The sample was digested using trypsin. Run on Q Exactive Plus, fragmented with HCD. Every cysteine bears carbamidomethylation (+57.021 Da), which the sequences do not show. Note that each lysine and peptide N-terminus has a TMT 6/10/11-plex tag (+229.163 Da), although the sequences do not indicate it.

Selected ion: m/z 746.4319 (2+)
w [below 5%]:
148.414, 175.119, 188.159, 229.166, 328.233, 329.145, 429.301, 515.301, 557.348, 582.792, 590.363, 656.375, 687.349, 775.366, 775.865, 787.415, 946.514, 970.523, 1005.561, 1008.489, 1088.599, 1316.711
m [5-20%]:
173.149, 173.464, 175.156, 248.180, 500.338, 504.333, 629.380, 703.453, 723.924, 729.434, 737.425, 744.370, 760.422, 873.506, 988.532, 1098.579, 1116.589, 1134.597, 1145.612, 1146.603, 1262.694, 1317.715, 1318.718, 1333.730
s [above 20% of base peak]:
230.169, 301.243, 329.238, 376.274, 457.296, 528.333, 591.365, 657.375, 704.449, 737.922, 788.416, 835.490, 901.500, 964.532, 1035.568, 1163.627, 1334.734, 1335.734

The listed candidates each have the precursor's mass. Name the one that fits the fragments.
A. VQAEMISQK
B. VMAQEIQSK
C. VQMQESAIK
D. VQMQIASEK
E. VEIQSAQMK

The answer is A, VQAEMISQK.

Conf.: almost certain
Ions assigned:
* 376.274 = y_1
* 504.333 = y_2
* 591.365 = y_3
* 704.449 = y_4
* 835.490 = y_5
* 964.532 = y_6
* 1035.568 = y_7
* 1163.627 = y_8
* 329.238 = b_1
* 457.296 = b_2
* 528.333 = b_3
* 657.375 = b_4
* 788.416 = b_5
* 901.500 = b_6
* 988.532 = b_7
* 1116.589 = b_8
* 946.514 = y_6-H2O
* 1145.612 = y_8-H2O
* 1146.603 = y_8-NH3
* 970.523 = b_7-H2O
* 1098.579 = b_8-H2O
* 301.243 = a_1
* 429.301 = a_2
* 500.338 = a_3
* 629.380 = a_4
* 760.422 = a_5
* 873.506 = a_6
* 1088.599 = a_8
* 737.425 = parent-H2O++
* 737.922 = parent-NH3++
* 329.145 = int(QAE)
* 230.169 = cleaved tag